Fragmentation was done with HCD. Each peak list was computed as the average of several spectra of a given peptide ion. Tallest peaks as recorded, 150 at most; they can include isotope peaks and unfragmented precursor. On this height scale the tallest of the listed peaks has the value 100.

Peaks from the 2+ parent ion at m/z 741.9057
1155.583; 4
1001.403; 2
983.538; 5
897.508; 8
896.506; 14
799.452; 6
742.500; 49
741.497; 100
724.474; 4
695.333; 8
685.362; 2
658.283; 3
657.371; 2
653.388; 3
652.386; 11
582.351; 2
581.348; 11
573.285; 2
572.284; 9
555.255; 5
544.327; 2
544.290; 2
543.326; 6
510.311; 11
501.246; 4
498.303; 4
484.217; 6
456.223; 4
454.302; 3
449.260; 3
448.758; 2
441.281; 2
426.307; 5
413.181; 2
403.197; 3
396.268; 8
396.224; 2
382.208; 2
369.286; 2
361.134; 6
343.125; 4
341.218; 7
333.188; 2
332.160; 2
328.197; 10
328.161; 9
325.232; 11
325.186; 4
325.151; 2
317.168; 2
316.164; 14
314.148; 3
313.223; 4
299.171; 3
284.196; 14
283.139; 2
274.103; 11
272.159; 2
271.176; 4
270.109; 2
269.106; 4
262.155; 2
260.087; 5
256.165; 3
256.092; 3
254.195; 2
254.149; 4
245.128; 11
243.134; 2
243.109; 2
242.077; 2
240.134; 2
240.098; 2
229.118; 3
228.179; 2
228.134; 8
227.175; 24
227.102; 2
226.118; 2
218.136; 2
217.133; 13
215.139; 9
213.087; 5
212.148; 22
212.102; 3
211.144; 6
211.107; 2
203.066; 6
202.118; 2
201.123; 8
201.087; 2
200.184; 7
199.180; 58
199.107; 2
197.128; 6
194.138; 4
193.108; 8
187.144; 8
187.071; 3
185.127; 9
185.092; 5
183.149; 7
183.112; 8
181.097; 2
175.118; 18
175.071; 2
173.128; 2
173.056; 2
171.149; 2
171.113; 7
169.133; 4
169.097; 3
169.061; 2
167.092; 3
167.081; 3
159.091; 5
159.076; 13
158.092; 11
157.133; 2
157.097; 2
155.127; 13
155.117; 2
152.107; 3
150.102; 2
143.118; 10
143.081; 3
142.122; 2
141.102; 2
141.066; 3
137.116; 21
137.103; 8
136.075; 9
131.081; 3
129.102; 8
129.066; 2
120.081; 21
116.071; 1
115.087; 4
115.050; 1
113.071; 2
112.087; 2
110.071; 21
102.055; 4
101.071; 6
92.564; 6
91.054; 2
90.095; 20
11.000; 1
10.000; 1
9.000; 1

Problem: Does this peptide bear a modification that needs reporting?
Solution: Yes, record a heavy SILAC label on K15.

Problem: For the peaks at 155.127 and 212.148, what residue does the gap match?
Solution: It works out to 57.021, which fits glycine (G) (residue mass 57.021).

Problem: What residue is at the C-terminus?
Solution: Lysine, written K.

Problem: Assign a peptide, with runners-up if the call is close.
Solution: LLTGDSPFAANALGK[Label:13C(6)15N(2)] [0.99]

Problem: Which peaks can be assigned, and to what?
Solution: 155.13 y1; 212.15 y2; 325.23 y3; 396.27 y4; 510.31 y5; 581.35 y6; 652.39 y7; 799.45 y8; 896.51 y9; 448.76 y9 2+; 983.54 y10; 1155.58 y12; 685.36 y14 2+; 227.18 b2; 137.12 y1-H2O; 194.14 y2-H2O; 199.18 a2; 242.08 int. GDS-H2O; 254.15 int. LTG-H2O; 256.09 int. TGD-H2O; 260.09 int. GDS; 272.16 int. LTG; 274.10 int. TGD; 299.17 int. NAL; 314.15 int. SPF-H2O; 316.16 int. PFA; 328.16 int. AANA; 332.16 int. SPF; 361.13 int. TGDS; 403.20 int. SPFA; 501.25 int. PFAAN; 572.28 int. PFAANA; 120.08 F immonium; 200.18 a2 isotope; 228.18 b2 isotope; 317.17 int. PFA isotope; 573.29 int. PFAANA isotope; 582.35 y6 isotope; 653.39 y7 isotope; 897.51 y9 isotope

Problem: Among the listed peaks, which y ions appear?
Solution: y1, y2, y3, y4, y5, y6, y7, y8, y9, y10, y12 and y14.